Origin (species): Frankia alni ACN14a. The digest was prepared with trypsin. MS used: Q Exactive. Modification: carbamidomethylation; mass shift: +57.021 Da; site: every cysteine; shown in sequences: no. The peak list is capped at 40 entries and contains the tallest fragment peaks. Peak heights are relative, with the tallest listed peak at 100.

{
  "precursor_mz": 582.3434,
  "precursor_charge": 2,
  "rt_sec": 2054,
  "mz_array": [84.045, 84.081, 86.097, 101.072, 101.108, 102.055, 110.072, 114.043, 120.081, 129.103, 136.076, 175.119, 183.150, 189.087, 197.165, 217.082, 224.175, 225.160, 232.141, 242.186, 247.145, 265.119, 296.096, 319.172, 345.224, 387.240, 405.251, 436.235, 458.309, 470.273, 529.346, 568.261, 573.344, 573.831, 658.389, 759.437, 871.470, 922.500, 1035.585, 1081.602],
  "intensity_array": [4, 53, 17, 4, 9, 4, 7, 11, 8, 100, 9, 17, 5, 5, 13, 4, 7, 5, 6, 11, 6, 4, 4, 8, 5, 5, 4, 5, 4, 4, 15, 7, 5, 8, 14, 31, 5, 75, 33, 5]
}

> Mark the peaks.
y1	175.119
y2	232.141
y3	345.224
y4	458.309
y5	529.346
y6	658.389
y7	759.437
y8	922.500
y9	1035.585
b2	242.186
b3	405.251
b2-H2O	224.175
b2-NH3	225.160
b3-H2O	387.240
a1	101.108
prec-H2O(2+)	573.344
prec-NH3(2+)	573.831
YT internal	265.119
E-H2O immonium	84.045
K-NH3 immonium	84.081
L/I immonium	86.097
E immonium	102.055
Y immonium	136.076

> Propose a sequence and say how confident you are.
KLYTEALIGR - 99%

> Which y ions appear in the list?
y1, y2, y3, y4, y5, y6, y7, y8 and y9.

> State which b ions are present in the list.
b2 and b3.

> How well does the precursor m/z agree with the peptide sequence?
Compared with the calculated m/z (582.3428), the error amounts to +1.1 ppm.